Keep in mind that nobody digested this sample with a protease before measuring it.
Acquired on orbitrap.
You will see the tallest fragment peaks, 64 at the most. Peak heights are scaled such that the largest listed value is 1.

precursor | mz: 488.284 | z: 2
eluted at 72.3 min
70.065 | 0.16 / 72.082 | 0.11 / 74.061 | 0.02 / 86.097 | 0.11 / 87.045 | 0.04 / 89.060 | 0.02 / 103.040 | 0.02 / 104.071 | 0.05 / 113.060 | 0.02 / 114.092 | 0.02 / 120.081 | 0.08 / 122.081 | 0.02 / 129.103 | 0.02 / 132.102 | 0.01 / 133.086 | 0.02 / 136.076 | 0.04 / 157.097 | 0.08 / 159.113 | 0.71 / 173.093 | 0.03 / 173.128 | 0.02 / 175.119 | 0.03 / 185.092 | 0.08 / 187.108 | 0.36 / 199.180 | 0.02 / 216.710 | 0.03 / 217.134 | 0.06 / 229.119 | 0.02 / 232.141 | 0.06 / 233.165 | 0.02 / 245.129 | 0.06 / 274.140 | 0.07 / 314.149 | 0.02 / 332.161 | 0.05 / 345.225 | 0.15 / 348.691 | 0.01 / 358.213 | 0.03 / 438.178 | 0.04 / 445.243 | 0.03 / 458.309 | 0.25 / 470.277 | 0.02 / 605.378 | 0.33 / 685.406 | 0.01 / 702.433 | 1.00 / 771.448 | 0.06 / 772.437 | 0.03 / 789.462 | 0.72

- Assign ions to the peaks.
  {"immonium P": 70.07, "immonium V": 72.08, "immonium L/I": 86.10, "immonium F": 120.08, "int. SP-CO": 157.10, "a2": 159.11, "y1": 175.12, "int. SP": 185.09, "b2": 187.11, "int. PF-CO": 217.13, "y2": 232.14, "int. PF": 245.13, "b3": 274.14, "int. SPF-H2O": 314.15, "int. SPF": 332.16, "y3": 345.23, "int. PFL": 358.21, "int. SPFL": 445.24, "y4": 458.31, "y5": 605.38, "y6-NH3": 685.41, "y6": 702.43, "y7-H2O": 771.45, "y7-NH3": 772.44, "y7": 789.46}

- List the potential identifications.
  SVSPFLLGR (confident)

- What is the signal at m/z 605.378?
  The ion observed at m/z 605.378 is y5. It represents the last 5 residues (FLLGR), charge 1+.